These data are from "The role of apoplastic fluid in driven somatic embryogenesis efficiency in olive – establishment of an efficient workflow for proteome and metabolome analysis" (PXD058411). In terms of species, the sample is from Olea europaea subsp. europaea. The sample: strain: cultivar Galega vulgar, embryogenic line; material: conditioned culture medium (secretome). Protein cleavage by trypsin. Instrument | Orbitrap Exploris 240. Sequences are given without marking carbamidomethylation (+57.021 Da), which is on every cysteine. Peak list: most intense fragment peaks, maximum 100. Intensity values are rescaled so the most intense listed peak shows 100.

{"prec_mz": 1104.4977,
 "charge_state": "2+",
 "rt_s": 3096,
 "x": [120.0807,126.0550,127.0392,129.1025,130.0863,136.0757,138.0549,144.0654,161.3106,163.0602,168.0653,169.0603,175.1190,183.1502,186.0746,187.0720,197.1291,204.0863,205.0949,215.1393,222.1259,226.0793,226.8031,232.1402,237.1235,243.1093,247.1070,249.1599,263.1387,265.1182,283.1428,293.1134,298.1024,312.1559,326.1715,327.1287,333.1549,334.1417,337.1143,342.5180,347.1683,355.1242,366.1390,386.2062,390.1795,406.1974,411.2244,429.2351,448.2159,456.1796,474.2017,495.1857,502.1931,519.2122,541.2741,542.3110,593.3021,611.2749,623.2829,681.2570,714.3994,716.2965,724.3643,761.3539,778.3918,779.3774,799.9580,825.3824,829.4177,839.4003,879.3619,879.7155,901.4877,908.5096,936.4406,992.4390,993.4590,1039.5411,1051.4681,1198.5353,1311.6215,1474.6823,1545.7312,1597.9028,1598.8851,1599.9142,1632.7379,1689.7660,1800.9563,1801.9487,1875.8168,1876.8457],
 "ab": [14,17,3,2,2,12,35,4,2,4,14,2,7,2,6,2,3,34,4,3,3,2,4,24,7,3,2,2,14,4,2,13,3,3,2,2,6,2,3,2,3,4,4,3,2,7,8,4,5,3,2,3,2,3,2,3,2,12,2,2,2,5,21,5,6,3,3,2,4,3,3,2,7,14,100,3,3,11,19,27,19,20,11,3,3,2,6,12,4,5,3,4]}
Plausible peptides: {"FGQGEGSAYLFDPDIYTDGR": "confident"}
Theoretical neutral mass: 2206.9807 Da | Mass error: +0.1 ppm | Matched intensity: 54% | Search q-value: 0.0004 | Stretches of unproven order: F1-G2
What each peak is: 120.0807 = imm(F), 136.0757 = imm(Y), 169.0603 = internal GE-H2O, 175.1190 = y1, 187.0720 = internal GE, 205.0949 = b2, 232.1402 = y2, 237.1235 = internal YT-CO, 243.1093 = internal GQG, 247.1070 = internal YT-H2O, 265.1182 = internal YT, 326.1715 = internal PDI, 333.1549 = b3, 347.1683 = y3, 390.1795 = b4, 448.2159 = y4, 502.1931 = b5-NH3, 519.2122 = b5, 611.2749 = y5, 716.2965 = b8-H2O, 724.3643 = y6, 839.4003 = y7, 879.3619 = b9-H2O, 936.4406 = y8, 992.4390 = b10-H2O, 993.4590 = y18-H2O++, 1051.4681 = y9, 1198.5353 = y10, 1311.6215 = y11, 1474.6823 = y12, 1545.7312 = y13, 1632.7379 = y14, 1689.7660 = y15, 1875.8168 = y17